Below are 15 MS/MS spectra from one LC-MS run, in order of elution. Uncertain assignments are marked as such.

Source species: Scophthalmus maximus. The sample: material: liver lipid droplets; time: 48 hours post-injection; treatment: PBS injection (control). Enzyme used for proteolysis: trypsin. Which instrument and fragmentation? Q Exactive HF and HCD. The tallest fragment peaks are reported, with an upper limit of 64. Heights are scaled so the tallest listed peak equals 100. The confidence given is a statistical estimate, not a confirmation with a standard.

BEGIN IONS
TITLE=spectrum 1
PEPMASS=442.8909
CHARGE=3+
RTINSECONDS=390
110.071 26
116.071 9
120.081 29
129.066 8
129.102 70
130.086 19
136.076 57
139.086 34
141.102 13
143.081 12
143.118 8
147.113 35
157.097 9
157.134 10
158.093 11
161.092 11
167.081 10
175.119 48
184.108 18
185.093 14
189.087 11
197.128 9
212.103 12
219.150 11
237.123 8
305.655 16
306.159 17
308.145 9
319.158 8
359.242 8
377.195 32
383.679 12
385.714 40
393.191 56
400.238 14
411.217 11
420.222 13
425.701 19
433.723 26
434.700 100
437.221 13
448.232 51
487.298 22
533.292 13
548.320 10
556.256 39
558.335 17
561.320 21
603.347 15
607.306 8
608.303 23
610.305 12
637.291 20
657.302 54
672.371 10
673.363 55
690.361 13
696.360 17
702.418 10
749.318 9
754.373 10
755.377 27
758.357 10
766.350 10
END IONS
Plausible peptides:
* KNH(cam)AEELAAMR (prob. 70%)
* something else (prob. 30%)
Peak identities:
immonium H: 110.071
y1-NH3+: 158.093
y1+: 175.119
y2+: 306.159
b5++: 319.158
y3+: 377.195
b6++: 383.679
b3+: 437.221
y4+: 448.232
y5+: 561.320
y6+: 690.361
b6-NH3+: 749.318
b6+: 766.350

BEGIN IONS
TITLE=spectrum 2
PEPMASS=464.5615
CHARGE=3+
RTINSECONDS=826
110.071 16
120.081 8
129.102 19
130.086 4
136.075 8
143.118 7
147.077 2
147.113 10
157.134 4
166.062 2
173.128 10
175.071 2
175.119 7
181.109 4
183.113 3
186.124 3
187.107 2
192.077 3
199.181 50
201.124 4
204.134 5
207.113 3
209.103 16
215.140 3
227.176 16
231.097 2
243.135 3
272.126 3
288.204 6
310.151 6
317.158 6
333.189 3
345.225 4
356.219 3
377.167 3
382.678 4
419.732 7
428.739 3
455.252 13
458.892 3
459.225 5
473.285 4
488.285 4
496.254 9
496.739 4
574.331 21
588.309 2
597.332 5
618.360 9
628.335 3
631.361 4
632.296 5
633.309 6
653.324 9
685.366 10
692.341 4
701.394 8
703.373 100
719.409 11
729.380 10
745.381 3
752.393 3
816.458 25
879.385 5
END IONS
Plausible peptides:
* KGDVLN(deam)MHYTGR (prob. 90%)
Bonds covered: 9 of 11
Peak identities:
immonium H: 110.071
immonium Y: 136.075
y1+: 175.119
b2+: 186.124
y5++: 317.158
y3+: 333.189
y6++: 382.678
prec-NH3+++: 458.892
prec-NH3+++ 13C: 459.225
y4+: 496.254
y8++: 496.739
b6+: 628.335
y11++: 632.296
y5+: 633.309
y7+: 879.385

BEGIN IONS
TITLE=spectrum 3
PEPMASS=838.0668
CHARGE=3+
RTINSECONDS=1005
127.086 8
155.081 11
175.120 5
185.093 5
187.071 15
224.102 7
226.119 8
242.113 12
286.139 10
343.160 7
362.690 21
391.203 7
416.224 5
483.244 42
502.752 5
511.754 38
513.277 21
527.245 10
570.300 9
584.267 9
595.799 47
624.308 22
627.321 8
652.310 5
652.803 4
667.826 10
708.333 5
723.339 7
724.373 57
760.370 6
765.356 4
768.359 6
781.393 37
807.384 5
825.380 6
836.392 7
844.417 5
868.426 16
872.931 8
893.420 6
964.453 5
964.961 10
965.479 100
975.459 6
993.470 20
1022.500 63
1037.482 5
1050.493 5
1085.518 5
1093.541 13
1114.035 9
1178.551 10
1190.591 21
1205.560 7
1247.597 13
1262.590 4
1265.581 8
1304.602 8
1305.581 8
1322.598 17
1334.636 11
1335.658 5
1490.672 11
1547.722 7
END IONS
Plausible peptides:
* GEVGPSGPSGPAGQSGPAGPSGPGGPP(ox)GAR (prob. 70%)
* something else (prob. 30%)
Peak identities:
internal-GP-CO: 127.086
internal-GP: 155.081
y1+: 175.120
internal-PS: 185.093
b2+: 187.071
internal-GPS-H2O: 224.102
internal-GPA: 226.119
internal-GPS: 242.113
b3+: 286.139
b4+: 343.160
y8++: 362.690
y9++: 391.203
y4+: 416.224
y11++: 483.244
y12-H2O++: 502.752
y12++: 511.754
y5+: 513.277
b6+: 527.245
y6+: 570.300
b7+: 584.267
y14++: 595.799
y15++: 624.308
y7+: 627.321
y16++: 667.826
y17-NH3++: 723.339
y8+: 724.373
y18++: 760.370
b9+: 768.359
y9+: 781.393
b10+: 825.380
y20++: 844.417
y10+: 868.426
y21++: 872.931
y23++: 964.961
y11+: 965.479
b12-H2O+: 975.459
b12+: 993.470
y12+: 1022.500
b13+: 1050.493
y26++: 1085.518
y13+: 1093.541
y27++: 1114.035
b14+: 1178.551
y14+: 1190.591
y15+: 1247.597
b15+: 1265.581
b16-H2O+: 1304.602
b16-NH3+: 1305.581
b16+: 1322.598
y16+: 1334.636
b18+: 1490.672
b19+: 1547.722

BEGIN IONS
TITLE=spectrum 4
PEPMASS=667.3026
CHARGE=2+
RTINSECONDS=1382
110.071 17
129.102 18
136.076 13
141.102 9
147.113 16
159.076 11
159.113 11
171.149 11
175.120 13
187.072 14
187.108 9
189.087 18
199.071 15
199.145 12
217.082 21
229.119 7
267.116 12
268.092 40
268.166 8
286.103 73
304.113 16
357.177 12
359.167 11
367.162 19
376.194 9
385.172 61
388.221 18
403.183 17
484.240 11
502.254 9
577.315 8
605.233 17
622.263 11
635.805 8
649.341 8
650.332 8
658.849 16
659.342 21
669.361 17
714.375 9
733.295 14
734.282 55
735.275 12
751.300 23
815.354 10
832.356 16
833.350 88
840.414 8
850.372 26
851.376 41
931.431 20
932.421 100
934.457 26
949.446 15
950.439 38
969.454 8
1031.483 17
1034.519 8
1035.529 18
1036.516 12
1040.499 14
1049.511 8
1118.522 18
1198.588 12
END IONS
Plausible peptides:
* DTS(-h2o)VVVEMDNSR (prob. 70%)
* DTSVVVE(-h2o)MDNSR (prob. 5%)
* DT(-h2o)SVVVEMDNSR (prob. 5%)
* something else (prob. 20%)
Localization is not certain.
Peak identities (first sequence):
internal-VV-CO: 171.149
y1+: 175.120
a2+: 189.087
b2-H2O+: 199.071
internal-VV: 199.145
b2+: 217.082
internal-VE: 229.119
b3-H2O+: 268.092
internal-S(-h2o)VV: 268.166
b3+: 286.103
a4+: 357.177
y3-NH3+: 359.167
b4-H2O+: 367.162
y3+: 376.194
b4+: 385.172
b5+: 484.240
y5-NH3+: 605.233
y5+: 622.263
y6-H2O+: 733.295
y6-NH3+: 734.282
y6+: 751.300
y7-H2O+: 832.356
y7-NH3+: 833.350
y7+: 850.372
y8-H2O+: 931.431
y8-NH3+: 932.421
y8+: 949.446
y9-NH3+: 1031.483

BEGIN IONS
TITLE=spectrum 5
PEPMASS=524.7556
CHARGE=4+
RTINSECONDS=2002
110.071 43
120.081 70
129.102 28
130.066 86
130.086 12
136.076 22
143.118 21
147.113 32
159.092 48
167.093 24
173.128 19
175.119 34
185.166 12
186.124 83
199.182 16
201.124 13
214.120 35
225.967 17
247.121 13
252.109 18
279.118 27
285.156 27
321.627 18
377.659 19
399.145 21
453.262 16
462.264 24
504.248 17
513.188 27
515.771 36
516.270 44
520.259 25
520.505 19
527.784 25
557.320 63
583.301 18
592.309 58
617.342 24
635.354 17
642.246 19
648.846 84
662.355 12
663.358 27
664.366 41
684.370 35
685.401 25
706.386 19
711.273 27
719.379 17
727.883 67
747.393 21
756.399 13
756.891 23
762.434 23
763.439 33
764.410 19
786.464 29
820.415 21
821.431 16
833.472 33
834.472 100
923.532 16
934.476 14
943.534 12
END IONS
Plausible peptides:
* H(cam)GM(ox)WGSALEMHTKPWVR (prob. 45%)
* (cam)-HGM(ox)WGSALEMHTKPWVR (prob. 25%)
* something else (prob. 30%)
Localization is not certain.
Peak identities (first sequence):
immonium H: 110.071
immonium W: 159.092
a1+: 167.093
y1+: 175.119
b2+: 252.109
b5++: 321.627
b3+: 399.145
y7-H2O++: 453.262
y7++: 462.264
prec-H2O++++: 520.259
prec-NH3++++: 520.505
y8++: 527.784
y4+: 557.320
y9-H2O++: 583.301
y9++: 592.309
b5+: 642.246
y10++: 648.846
y11++: 684.370
b6-H2O+: 711.273
y12-NH3++: 719.379
y12++: 727.883
y13-H2O++: 747.393
y13++: 756.399
y6+: 786.464
y7+: 923.532

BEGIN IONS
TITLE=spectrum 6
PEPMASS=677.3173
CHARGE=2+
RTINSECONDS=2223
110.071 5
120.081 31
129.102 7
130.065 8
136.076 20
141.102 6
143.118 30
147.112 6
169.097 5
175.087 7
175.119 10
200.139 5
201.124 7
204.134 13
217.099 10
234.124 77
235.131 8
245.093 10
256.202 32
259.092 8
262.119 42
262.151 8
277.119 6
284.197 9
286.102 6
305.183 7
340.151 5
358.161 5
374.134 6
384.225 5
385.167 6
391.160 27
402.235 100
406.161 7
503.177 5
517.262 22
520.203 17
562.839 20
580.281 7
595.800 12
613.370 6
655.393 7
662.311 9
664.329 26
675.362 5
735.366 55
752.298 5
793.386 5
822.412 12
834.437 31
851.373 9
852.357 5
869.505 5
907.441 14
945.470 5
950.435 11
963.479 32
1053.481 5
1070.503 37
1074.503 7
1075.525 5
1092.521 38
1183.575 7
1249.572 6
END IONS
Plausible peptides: no peptide assigned

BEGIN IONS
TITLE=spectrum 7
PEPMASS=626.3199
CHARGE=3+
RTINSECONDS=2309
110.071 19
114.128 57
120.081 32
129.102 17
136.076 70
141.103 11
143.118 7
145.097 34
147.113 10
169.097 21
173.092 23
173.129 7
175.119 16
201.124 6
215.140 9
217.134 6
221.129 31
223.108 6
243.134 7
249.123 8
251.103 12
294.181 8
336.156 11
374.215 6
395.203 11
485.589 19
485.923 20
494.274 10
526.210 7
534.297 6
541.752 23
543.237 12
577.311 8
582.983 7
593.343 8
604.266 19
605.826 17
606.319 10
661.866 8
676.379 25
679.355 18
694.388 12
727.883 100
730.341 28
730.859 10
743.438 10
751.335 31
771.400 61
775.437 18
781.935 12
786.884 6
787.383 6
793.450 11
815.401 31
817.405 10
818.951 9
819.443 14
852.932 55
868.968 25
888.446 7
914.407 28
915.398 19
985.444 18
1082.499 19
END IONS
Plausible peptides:
* TAYSPFGSPARPPEMIR (prob. 99%)
Bonds covered: 8 of 16
Specificity: one end was not made by the enzyme
Peak identities:
immonium F: 120.081
immonium Y: 136.076
a2+: 145.097
b2+: 173.092
y1+: 175.119
b3+: 336.156
y10++: 577.311
y11++: 605.826
y12++: 679.355
y13++: 727.883
y14++: 771.400
y15++: 852.932
y16++: 888.446

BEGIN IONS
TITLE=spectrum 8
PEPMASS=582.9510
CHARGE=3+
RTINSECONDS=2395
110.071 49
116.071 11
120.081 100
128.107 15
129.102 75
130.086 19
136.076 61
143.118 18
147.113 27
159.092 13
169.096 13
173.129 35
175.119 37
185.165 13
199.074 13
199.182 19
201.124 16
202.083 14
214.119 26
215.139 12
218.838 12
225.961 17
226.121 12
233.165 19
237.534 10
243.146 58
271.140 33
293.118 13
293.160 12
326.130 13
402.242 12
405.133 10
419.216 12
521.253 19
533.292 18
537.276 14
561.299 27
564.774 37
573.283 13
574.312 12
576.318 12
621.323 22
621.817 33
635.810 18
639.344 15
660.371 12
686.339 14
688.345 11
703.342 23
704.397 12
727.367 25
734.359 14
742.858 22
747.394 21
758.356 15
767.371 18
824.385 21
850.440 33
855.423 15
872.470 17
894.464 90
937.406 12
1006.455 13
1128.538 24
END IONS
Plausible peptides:
* VNEYLSWQH(cam)MNLR (prob. 75%)
* something else (prob. 25%)
Peak identities:
immonium H: 110.071
immonium Y: 136.076
immonium W: 159.092
y1+: 175.119
b2+: 214.119
b3-NH3+: 326.130
y3+: 402.242
y7++: 521.253
y4+: 533.292
y8++: 564.774
y9++: 621.323
y5+: 727.367
y11-H2O++: 758.356
y11++: 767.371
y12++: 824.385
y6+: 855.423
y8+: 1128.538

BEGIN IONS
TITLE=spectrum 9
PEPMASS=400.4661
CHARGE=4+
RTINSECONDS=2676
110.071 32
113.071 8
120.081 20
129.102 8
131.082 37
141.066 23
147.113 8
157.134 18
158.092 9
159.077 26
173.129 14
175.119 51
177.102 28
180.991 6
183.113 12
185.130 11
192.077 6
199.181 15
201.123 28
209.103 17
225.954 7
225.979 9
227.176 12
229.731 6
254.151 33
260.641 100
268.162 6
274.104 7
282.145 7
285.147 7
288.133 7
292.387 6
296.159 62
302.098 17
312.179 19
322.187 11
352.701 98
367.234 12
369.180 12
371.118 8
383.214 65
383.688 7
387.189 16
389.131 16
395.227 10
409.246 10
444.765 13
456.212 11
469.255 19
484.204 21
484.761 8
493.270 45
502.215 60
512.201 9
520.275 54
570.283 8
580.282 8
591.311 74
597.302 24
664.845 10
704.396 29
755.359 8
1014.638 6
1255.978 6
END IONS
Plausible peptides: no peptide assigned

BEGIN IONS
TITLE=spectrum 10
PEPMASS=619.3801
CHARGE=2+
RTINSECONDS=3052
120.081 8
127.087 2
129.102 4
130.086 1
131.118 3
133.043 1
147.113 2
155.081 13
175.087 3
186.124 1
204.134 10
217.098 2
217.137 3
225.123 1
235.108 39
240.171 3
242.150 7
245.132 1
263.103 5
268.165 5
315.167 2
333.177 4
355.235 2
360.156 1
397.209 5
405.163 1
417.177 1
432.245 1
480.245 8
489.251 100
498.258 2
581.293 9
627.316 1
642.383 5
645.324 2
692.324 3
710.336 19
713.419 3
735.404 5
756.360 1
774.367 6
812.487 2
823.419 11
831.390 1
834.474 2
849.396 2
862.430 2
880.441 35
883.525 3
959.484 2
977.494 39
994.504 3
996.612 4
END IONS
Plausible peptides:
* LQLAVAPLVE(cam)K (prob. 40%)
* something else (prob. 60%)
Peak identities:
y1-H2O+: 129.102
y1-NH3+: 130.086
y1+: 147.113
b2-NH3+: 225.123
b2+: 242.150
y2-H2O+: 315.167
y2+: 333.177
b3+: 355.235
y3+: 432.245
y5+: 642.383
y6+: 713.419
y7+: 812.487
y8+: 883.525
y9+: 996.612

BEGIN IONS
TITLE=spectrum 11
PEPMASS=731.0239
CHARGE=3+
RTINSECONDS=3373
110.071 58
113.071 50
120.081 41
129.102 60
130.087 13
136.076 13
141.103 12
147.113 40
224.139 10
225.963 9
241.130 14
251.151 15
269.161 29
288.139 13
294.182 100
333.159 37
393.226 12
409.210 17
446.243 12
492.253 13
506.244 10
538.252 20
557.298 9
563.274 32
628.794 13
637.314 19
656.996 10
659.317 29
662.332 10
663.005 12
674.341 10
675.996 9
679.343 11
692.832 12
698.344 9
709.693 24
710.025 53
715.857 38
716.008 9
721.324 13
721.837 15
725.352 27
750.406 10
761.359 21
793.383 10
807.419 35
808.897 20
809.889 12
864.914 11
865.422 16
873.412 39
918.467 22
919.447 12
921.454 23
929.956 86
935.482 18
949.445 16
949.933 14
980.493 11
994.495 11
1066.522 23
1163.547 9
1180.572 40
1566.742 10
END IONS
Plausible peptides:
* (cam)-M(ox)KLEADLHNMQGLVEDFK (prob. 45%)
* M(ox)K(cam)LEADLHNMQGLVEDFK (prob. 30%)
* something else (prob. 25%)
Localization is not certain.
Peak identities (first sequence):
immonium H: 110.071
immonium F: 120.081
y1-H2O+: 129.102
y1-NH3+: 130.087
y1+: 147.113
internal-LH: 251.151
b2-CH4SO+: 269.161
y2+: 294.182
b2+: 333.159
y3+: 409.210
b3+: 446.243
b8++: 506.244
y4+: 538.252
b9++: 563.274
b10++: 628.794
y5+: 637.314
y11++: 659.317
y17+++: 663.005
b11++: 692.832
prec-CH4SO+++: 709.693
prec-CH4SO+++ 13C: 710.025
y12++: 715.857
b12++: 721.324
prec-NH3+++: 725.352
y6+: 750.406
b6+: 761.359
y7+: 807.419
y14++: 808.897
y15-NH3++: 864.914
y15-NH3++ 13C: 865.422
y15++: 873.412
y8-NH3+: 918.467
y16-NH3++: 921.454
y16++: 929.956
y8+: 935.482
b16++: 949.445
y9+: 1066.522
y10-NH3+: 1163.547
y10+: 1180.572

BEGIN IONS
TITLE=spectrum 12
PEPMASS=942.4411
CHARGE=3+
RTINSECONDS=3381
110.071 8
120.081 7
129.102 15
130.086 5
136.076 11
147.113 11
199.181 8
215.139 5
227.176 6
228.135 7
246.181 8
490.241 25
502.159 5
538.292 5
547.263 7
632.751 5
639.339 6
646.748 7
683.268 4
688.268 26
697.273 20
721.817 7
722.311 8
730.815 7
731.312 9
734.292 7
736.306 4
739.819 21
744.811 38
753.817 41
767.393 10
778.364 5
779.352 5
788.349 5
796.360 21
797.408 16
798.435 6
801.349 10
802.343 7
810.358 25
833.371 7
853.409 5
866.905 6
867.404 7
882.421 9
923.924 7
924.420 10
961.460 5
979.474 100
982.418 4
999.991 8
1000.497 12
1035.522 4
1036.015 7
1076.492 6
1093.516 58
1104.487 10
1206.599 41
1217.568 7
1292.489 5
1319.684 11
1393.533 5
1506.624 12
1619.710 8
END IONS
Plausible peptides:
* C(pyrocam)KDDELTHM(ox)YTLILNPDQTYEVK (prob. 70%)
* something else (prob. 30%)
Peak identities:
immonium H: 110.071
y1-H2O+: 129.102
y1-NH3+: 130.086
immonium Y: 136.076
y1+: 147.113
internal-LI-CO: 199.181
internal-LT: 215.139
internal-LI: 227.176
internal-LN: 228.135
y2+: 246.181
y8++: 490.241
b4+: 502.159
y4+: 538.292
y9++: 547.263
y5+: 639.339
b10++: 646.748
b11-H2O++: 688.268
b11++: 697.273
b12-H2O++: 744.811
b12++: 753.817
y6+: 767.393
b13-H2O++: 801.349
b13++: 810.358
b14++: 866.905
b14++ 13C: 867.404
y7+: 882.421
b15++: 923.924
b15++ 13C: 924.420
y8-H2O+: 961.460
y8+: 979.474
y9-NH3+: 1076.492
y9+: 1093.516
y10+: 1206.599
b10+: 1292.489
y11+: 1319.684
b11+: 1393.533
b12+: 1506.624
b13+: 1619.710

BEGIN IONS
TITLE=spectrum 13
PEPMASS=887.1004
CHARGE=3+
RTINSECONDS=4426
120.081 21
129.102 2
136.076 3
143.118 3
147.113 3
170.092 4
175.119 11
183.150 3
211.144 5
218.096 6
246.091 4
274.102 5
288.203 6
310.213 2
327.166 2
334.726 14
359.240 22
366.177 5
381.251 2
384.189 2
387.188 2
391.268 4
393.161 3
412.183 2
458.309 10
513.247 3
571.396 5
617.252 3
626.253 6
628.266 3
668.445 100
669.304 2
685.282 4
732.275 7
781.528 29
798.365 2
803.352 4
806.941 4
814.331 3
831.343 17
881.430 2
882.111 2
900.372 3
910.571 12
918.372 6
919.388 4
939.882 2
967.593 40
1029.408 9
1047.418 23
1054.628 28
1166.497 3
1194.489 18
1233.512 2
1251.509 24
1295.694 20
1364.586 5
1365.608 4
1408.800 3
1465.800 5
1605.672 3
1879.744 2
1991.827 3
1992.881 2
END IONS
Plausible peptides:
* NMFSHDVSEFGLDGS(-h2o)SGELPLVAIR (prob. 45%)
* NMFSHDVSEFGLD(-h2o)GSSGELPLVAIR (prob. 45%)
Localization is not certain.
Peak identities (first sequence):
immonium F: 120.081
y1+: 175.119
internal-LP-CO: 183.150
internal-LP: 211.144
a2+: 218.096
b2+: 246.091
internal-SGE: 274.102
y2+: 288.203
internal-PLV: 310.213
y6++: 334.726
y3+: 359.240
internal-PLVA: 381.251
internal-SGEL: 387.188
y7++: 391.268
b3+: 393.161
y4+: 458.309
y5+: 571.396
b5+: 617.252
b11++: 626.253
y6+: 668.445
b6+: 732.275
y7+: 781.528
a7+: 803.352
y16++: 806.941
b7+: 831.343
prec-NH3+++: 881.430
b8-H2O+: 900.372
y8+: 910.571
b8+: 918.372
b18++: 939.882
y9+: 967.593
b9-H2O+: 1029.408
b9+: 1047.418
y10+: 1054.628
a10+: 1166.497
b10+: 1194.489
b11+: 1251.509
y13+: 1295.694
b12+: 1364.586
y15+: 1465.800
b15+: 1605.672
b19+: 1991.827

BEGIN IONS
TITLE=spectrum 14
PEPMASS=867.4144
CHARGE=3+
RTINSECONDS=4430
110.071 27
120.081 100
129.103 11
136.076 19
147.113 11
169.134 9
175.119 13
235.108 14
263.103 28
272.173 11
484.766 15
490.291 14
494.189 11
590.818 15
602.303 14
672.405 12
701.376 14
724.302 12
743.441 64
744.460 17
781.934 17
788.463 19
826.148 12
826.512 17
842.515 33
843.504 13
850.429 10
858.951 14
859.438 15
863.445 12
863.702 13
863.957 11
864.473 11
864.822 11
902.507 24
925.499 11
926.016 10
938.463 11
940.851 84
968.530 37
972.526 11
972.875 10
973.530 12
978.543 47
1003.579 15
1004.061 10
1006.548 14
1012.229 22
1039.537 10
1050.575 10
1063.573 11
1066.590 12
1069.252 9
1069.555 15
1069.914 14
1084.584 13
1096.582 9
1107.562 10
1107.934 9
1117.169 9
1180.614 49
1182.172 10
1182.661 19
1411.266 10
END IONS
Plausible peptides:
* DSQYMVYPVMGFPDPAVVNNAQR at M+2 (prob. 90%)
Bonds covered: 7 of 22
Peak identities:
immonium F: 120.081
immonium Y: 136.076
y1+: 175.119
y9++: 484.766
b4+: 494.189
y11++: 590.818
y5+: 602.303
y6+: 701.376
b6+: 724.302
y9+: 968.530
y11+: 1180.614

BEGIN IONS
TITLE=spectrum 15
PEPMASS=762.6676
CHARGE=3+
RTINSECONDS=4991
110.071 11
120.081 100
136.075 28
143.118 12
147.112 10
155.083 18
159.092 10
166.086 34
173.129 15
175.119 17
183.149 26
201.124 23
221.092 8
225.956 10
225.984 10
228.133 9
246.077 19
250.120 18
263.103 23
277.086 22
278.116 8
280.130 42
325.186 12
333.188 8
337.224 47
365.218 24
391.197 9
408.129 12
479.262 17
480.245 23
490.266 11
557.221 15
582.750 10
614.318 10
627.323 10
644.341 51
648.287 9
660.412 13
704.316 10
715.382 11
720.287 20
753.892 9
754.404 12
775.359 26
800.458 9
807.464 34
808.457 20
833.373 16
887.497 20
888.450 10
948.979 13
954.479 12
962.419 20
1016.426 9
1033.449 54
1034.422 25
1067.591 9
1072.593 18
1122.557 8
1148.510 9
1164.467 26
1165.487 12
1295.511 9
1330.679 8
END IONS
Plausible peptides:
* NPTDEYLEAMMM(ox)EAPGPINF (prob. 65%)
* NPTDEYLEAMM(ox)MEAPGPINF (prob. 30%)
Localization is not certain.
Peak identities (first sequence):
immonium F: 120.081
immonium Y: 136.075
internal-PG: 155.083
y1+: 166.086
internal-IN: 228.133
y2-NH3+: 263.103
internal-M(ox)E: 277.086
y2+: 280.130
internal-PIN: 325.186
internal-PGPI: 365.218
internal-MM(ox)E: 408.129
internal-PGPIN: 479.262
y4+: 490.266
b5+: 557.221
y6-NH3+: 627.323
y6+: 644.341
y7+: 715.382
b6+: 720.287
b7+: 833.373
b8+: 962.419
b9-NH3+: 1016.426
b9+: 1033.449
b11+: 1295.511